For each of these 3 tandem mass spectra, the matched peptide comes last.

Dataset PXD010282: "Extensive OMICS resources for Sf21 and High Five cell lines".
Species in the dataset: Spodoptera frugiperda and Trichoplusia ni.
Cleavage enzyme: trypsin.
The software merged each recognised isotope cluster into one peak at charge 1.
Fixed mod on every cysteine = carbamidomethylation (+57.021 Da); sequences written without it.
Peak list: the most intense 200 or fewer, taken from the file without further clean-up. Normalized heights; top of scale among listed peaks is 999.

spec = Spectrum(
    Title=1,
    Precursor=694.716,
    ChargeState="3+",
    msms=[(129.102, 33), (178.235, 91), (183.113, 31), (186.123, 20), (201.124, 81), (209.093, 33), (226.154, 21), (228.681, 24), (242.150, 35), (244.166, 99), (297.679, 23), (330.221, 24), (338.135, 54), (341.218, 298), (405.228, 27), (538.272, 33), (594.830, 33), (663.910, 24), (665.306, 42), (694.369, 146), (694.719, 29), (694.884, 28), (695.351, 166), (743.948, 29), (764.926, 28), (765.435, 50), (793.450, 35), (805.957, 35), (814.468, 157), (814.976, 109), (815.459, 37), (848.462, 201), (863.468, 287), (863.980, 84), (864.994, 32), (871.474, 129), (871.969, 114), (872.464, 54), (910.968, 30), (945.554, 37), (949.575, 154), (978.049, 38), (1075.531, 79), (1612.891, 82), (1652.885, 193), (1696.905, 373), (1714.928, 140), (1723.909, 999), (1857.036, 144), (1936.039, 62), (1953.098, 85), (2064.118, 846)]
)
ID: EPEVVEERPPLRAPAAPPK (very likely, 90%)
Intensity explained: 43%
Neutral mass: 2081.126 Da
Peak annotations:
y1-H2O 129.102
b2-H2O 209.093
y2-H2O 226.154
y5++ 242.150
y2 244.166
b3-H2O 338.135
y3 341.218
b6-H2O 665.306
precursor+++ 694.719
y14++ 764.926
y15-NH3++ 805.957
y15++ 814.468
y15++ iso1 814.976
b16++ 871.474
b16++ iso1 871.969
b16++ iso2 872.464
b15-H2O 1652.885
b16-H2O 1723.909
b18 1936.039
y18 1953.098

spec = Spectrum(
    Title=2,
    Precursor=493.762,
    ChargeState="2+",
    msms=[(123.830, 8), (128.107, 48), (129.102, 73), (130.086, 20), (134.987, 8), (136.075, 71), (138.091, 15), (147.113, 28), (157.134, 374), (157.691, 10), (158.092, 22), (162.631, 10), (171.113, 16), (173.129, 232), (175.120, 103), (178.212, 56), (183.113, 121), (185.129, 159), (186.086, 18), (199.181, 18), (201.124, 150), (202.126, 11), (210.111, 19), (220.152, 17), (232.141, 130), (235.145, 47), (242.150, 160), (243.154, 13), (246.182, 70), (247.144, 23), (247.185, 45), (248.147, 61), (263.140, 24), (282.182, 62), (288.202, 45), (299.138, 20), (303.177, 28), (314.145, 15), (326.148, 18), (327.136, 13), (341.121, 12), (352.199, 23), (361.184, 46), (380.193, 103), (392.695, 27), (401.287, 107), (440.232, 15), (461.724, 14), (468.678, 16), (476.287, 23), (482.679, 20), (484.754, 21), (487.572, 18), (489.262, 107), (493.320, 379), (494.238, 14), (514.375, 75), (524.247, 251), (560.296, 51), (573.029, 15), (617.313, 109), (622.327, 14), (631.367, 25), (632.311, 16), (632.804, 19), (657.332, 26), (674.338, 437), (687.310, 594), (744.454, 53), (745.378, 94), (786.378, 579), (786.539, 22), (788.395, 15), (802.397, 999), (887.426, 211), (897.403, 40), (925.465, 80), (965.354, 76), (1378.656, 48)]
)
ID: ALGAGGAWAGR (near certain, 99%)
Intensity explained: 40%
Neutral mass: 985.509 Da
Peak annotations:
a2 157.134
y1-NH3 158.092
int(LG) 171.113
y1 175.120
b2 185.129
int(GAG) 186.086
y2 232.141
b3 242.150
b3 iso1 243.154
y3 303.177
b5-H2O 352.199
precursor-H2O++ 484.754
y4 489.262
y5 560.296
y6 617.313
y7 674.338
y8 745.378
y9 802.397

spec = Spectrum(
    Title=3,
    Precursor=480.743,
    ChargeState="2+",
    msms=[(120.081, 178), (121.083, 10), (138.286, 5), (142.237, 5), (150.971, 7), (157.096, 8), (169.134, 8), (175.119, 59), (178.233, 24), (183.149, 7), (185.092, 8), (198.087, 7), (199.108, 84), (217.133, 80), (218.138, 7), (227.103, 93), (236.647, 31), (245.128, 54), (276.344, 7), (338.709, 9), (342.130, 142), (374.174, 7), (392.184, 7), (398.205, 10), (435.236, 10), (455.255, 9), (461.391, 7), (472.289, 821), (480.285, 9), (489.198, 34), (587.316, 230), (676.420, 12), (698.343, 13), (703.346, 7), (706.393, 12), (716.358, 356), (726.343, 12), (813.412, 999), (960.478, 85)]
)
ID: FPEDPSLR (near certain, 99%)
Intensity explained: 95%
Neutral mass: 959.471 Da
Peak annotations:
imm. F 120.081
imm. F iso1 121.083
int(PS-CO) 157.096
y1 175.119
int(PS) 185.092
int(PE-CO) 199.108
a2 217.133
a2 iso1 218.138
int(PE) 227.103
y4++ 236.647
b2 245.128
int(PED) 342.130
b3 374.174
y7-H2O++ 398.205
y4 472.289
b4 489.198
y5 587.316
y6-H2O 698.343
y6 716.358
y7 813.412
precursor 960.478